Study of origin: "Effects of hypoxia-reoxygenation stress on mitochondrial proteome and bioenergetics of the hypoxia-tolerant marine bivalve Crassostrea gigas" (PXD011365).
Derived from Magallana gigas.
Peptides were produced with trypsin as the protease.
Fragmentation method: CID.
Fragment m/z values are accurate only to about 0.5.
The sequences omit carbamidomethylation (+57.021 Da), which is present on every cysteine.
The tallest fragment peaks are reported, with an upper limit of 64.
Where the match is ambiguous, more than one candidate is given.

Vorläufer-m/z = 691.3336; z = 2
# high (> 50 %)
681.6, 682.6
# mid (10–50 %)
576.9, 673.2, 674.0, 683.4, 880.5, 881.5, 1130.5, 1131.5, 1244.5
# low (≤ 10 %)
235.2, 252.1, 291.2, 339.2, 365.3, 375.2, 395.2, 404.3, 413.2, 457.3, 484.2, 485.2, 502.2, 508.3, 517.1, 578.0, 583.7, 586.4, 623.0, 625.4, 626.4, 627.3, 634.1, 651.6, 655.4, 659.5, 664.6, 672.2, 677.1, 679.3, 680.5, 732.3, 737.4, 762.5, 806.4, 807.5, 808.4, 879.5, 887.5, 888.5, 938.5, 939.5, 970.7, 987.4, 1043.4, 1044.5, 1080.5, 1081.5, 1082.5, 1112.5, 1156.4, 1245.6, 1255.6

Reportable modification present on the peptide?
None.

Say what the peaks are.
  395.2 y3+ +YGR
  508.3 y4+ +L
  655.4 y5+ +F
  880.5 y7+ +PQ
  1043.4 y8+ +Y
  1130.5 y9+ +S
  1244.5 y10+ +N
  252.1 b2+ +HN
  339.2 b3+ +S
  502.2 b4+ +Y
  987.4 b8+
  1112.5 y9-H2O+
  235.2 b2-NH3+
  484.2 b4-H2O+
  682.6 parent-H2O++
  881.5 y7+ iso1
  1044.5 y8+ iso1
  1131.5 y9+ iso1
  1245.6 y10+ iso1

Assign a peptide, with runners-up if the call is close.
HNSYPQFLYGR
Estimated confidence: confident, 99%
Next best: none found

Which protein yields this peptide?
Fibrinogen C-terminal domain-containing protein (A0A8W8KYG4), residues 197 to 207 (shared; other genes: 4).

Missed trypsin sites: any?
No.

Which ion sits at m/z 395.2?
m/z: 395.2 | Ion: y3+ | Description: the last 3 residues (YGR), charge 1+